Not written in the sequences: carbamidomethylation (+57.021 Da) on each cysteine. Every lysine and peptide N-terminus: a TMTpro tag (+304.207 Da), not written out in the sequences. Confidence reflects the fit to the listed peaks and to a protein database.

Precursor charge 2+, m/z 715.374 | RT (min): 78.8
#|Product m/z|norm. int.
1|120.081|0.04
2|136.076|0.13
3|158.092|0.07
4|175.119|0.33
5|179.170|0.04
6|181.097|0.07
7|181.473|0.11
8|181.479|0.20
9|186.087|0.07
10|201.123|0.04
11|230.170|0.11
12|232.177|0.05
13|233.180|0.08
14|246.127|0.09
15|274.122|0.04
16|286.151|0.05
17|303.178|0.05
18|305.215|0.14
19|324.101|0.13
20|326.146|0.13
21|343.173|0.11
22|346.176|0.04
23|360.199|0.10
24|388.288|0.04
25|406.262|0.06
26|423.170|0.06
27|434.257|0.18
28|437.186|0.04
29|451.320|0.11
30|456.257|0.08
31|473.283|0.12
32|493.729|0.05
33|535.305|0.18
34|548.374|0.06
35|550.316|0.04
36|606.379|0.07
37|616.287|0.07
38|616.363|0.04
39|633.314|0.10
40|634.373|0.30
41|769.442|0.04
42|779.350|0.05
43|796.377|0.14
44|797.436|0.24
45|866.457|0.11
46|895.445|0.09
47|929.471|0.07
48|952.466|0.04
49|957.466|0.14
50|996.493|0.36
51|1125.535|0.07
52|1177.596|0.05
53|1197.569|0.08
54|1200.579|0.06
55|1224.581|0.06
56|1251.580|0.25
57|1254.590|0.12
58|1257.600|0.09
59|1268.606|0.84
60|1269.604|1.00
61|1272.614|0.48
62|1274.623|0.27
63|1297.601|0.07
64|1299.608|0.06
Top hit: ETVYCIGQR
P(correct): 99%
Mods: only the fixed ones | Calculated monoisotopic mass: 1428.7356 Da | Intensity explained: 40% | Bonds covered: 8 of 8 | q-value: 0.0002
Assigned peaks:
175.119 → y1
303.178 → y2
360.199 → y3
473.283 → y4
633.314 → y5
796.377 → y6
895.445 → y7
996.493 → y8
434.257 → b1
535.305 → b2
634.373 → b3
797.436 → b4
957.466 → b5
158.092 → y1-NH3
286.151 → y2-NH3
343.173 → y3-NH3
456.257 → y4-NH3
616.287 → y5-NH3
779.350 → y6-NH3
616.363 → b3-H2O
406.262 → a1
606.379 → a3
769.442 → a4
929.471 → a5
423.170 → internal VYC
437.186 → internal YCI
136.076 → imm(Y)
305.215 → cleaved tag

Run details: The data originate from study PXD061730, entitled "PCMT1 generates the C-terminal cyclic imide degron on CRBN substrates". Organisms in this study: Homo sapiens and Mus musculus. The sample: run type: fraction series; material: hippocampus; tmt channels: wild type and Crbn knockout mice (4 each); fraction: 4. Proteins were subjected to digestion with trypsin. Peptides were fragmented with HCD and the spectra were recorded on Orbitrap Eclipse.